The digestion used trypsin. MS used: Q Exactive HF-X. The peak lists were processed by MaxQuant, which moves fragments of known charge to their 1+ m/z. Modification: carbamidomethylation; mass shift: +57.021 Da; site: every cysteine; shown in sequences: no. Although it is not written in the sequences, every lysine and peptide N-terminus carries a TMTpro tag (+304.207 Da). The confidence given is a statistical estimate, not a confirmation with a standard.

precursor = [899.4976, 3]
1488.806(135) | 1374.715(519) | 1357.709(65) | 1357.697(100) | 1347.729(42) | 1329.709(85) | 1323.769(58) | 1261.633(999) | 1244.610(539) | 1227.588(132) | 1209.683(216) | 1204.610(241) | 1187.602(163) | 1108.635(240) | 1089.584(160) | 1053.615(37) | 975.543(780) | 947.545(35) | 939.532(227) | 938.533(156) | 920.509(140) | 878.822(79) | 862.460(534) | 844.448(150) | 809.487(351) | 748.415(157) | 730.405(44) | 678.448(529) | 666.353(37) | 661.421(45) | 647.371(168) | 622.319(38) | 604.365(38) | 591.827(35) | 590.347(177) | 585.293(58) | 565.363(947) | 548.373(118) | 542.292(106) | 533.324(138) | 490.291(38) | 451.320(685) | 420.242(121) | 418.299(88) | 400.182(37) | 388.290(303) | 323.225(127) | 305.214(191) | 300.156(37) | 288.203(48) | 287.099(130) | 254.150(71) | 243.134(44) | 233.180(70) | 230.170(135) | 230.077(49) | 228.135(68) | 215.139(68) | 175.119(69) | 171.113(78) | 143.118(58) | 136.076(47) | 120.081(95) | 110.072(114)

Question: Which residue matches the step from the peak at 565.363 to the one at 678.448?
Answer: Difference 113.085, in line with leucine or isoleucine (L/I) (residue mass 113.084).

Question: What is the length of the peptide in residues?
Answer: Residue count: 20.

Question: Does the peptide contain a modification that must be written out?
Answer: The answer is no.

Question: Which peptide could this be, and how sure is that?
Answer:
1) DLGGTNLNDGLLTGIEMLNK, 99%

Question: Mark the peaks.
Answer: {"int(LG-CO)": 143.118, "int(LG)": 171.113, "int(LT)": 215.139, "int(NL)": 228.135, "int(ND)": 230.077, "int(IE)": 243.134, "int(NDG)": 287.099, "int(GIE)": 300.156, "whole tag": 305.214, "int(LNDG)": 400.182, "b1+": 420.242, "y1+": 451.320, "b2+": 533.324, "y2+": 565.363, "b3+": 590.347, "b4+": 647.371, "y3-NH3+": 661.421, "y3+": 678.448, "b5-H2O+": 730.405, "b5+": 748.415, "y4+": 809.487, "b6-H2O+": 844.448, "b6+": 862.460, "y5+": 938.533, "a7+": 947.545, "b7+": 975.543, "b8+": 1089.584, "y7+": 1108.635, "b9+": 1204.610, "y8+": 1209.683, "b10-NH3+": 1244.610, "b10+": 1261.633, "b11-NH3+": 1357.697, "b11+": 1374.715}

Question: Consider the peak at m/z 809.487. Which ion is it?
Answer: m/z 809.487 is identified as y4+, representing the last 4 residues (MLNK), charge 1+.

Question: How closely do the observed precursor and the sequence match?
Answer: Computed m/z 899.4977, giving -0.1 ppm error.

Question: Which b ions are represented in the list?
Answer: b1, b2, b3, b4, b5, b6, b7, b8, b9, b10 and b11.